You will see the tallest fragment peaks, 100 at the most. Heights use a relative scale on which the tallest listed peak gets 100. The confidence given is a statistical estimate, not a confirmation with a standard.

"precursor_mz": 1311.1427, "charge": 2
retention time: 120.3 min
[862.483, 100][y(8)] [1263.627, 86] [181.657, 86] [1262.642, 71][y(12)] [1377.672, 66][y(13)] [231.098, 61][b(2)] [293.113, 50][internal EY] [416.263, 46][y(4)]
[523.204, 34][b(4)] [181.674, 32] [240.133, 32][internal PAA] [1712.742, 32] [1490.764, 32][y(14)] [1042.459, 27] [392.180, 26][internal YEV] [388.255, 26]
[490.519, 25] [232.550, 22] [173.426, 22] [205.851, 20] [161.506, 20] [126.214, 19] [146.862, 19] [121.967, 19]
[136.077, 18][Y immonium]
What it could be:
- TEYEVGNPAAVLDGDLDGFLEAGIR - probable, 90%
Calculated mass: 2620.2657 Da | Precursor mass error: +2.0 ppm | Cleavages seen: 7 of 24 | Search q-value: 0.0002 | Protein: Peptide chain release factor 2 (prfB, P9WHG1) | Measured neutral mass: 2620.271 Da | Residues whose order the peaks leave open: T1-E2, Y3-E4, V5-V11, G14-D17, G18-E21, A22-R25

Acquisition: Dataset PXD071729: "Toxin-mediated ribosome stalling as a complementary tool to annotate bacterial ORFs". Sample organism: Mycobacterium tuberculosis H37Rv. Peptides were generated by digestion with trypsin. MS instrument: Orbitrap Eclipse.